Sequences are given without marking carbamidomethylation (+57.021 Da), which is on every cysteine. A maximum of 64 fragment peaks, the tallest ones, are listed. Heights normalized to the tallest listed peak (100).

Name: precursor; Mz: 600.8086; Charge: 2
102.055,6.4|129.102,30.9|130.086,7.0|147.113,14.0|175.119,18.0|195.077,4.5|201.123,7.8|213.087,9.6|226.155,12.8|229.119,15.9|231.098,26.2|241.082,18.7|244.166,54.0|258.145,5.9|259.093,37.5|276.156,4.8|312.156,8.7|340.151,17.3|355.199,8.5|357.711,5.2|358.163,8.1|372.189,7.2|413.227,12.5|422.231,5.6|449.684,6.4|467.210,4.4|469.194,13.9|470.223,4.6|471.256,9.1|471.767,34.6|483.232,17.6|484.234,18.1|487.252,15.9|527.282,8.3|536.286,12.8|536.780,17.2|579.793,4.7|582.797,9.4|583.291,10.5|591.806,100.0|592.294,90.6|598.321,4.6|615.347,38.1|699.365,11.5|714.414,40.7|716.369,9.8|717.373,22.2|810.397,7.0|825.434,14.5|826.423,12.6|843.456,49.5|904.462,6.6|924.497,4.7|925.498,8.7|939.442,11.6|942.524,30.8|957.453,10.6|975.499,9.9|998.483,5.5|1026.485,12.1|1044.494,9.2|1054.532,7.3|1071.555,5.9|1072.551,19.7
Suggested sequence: EEVEVKNEPK, 0.99
Molecular formula: C51H85N13O20 | Cleavages seen: 8 of 9 | Neutral mass: 1199.603 Da | Order taken from the database: N7-E8
Interpreted peaks: 591.806 precursor-H2O(2+), 592.294 precursor-NH3(2+), 244.166 y2, 843.456 y7, 714.414 y6, 615.347 y5, 259.093 b2, 471.767 y8(2+), 129.102 y1-H2O, 942.524 y8, 231.098 a2, 241.082 b2-H2O, 340.151 b3-H2O, 229.119 int EV, 487.252 y4, 147.113 y1, 469.194 b4-H2O, 226.155 y2-H2O, 536.286 y9(2+), 826.423 y7-NH3, 413.227 y7-H2O(2+), 939.442 b8-H2O, 957.453 b8, 471.256 int EVKN, 925.498 y8-NH3, 355.199 y3-H2O, 527.282 y9-H2O(2+), 358.163 b3, 201.123 int EV-CO, 1054.532 y9-NH3, 372.189 int KNE, 130.086 y1-NH3, 810.397 b7-H2O, 102.055 a1, 422.231 y7(2+), 357.711 y6(2+), 470.223 y4-NH3, 598.321 y5-NH3

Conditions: The sample analysed here came from Lathyrus oleraceus. Experimental condition: material: chloroplast membrane fraction; extract: sucrose gradient membrane fraction, in-gel tryptic digest. Digestion: trypsin. The experiment used Orbitrap Eclipse as its mass spectrometer.